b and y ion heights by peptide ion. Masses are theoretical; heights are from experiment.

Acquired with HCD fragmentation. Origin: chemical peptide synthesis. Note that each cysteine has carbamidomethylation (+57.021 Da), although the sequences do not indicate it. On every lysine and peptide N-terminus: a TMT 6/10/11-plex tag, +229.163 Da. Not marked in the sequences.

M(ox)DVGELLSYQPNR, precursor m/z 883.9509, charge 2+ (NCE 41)
175.119 <999> y1
289.162 <41> y2
386.215 <739> y3
492.233 <192> b2
514.273 <205> y4
591.301 <82> b3
648.322 <41> b4
677.337 <301> y5
764.369 <356> y6
777.365 <246> b5
877.453 <205> y7
890.449 <164> b6
990.537 <452> y8
1119.579 <123> y9
1176.601 <465> y10
1275.669 <903> y11
1390.696 <329> y12

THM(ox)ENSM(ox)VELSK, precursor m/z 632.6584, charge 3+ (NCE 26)
232.158 <10> y2^2
308.160 <40> b3^2
372.681 <30> b4^2
376.276 <240> y1
402.755 <20> y5^2
429.702 <140> b5^2
463.308 <769> y2
468.277 <50> b2
473.219 <250> b6^2
476.273 <20> y6^2
546.736 <779> b7^2
576.392 <649> y3
596.270 <599> b8^2
615.312 <60> b3
660.792 <999> b9^2
705.434 <719> y4
717.334 <260> b10^2
744.355 <40> b4
760.850 <70> b11^2
804.503 <330> y5
858.398 <110> b5
945.430 <50> b6
951.538 <50> y6
1038.570 <30> y7
1092.465 <30> b7
1191.534 <20> b8

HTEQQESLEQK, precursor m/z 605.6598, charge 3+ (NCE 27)
252.671 <49> y2^2
317.192 <73> y3^2
363.193 <171> b4^2
376.276 <609> y1
417.250 <49> y5^2
427.222 <585> b5^2
491.743 <853> b6^2
504.334 <950> y2
535.259 <999> b7^2
591.801 <73> b8^2
597.319 <219> b3
633.377 <999> y3
656.323 <512> b9^2
720.352 <122> b10^2
725.378 <195> b4
746.461 <244> y4
833.493 <414> y5
853.437 <122> b5
962.536 <122> y6
982.479 <122> b6
1069.511 <97> b7

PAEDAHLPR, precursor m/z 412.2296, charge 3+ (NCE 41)
175.119 <909> y1
261.661 <300> y4^2
272.172 <629> y2
297.180 <30> y5^2
327.223 <10> b1
385.256 <539> y3
398.260 <310> b2
425.716 <20> b6^2
522.315 <190> y4
527.303 <270> b3
593.352 <120> y5
642.330 <999> b4
708.379 <40> y6
713.367 <220> b5
837.421 <30> y7
908.458 <40> y8

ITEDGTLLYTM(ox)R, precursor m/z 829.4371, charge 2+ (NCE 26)
175.119 <240> y1
343.254 <569> b1
423.202 <60> y3
444.302 <120> b2
573.345 <160> b3
586.265 <70> y4
688.371 <999> b4
699.349 <50> y5
812.433 <80> y6
846.441 <140> b6
959.525 <220> b7
970.503 <629> y8
1085.530 <140> y9
1214.572 <70> y10
1235.672 <190> b9
1315.620 <340> y11
1336.720 <70> b10
1483.755 <50> b11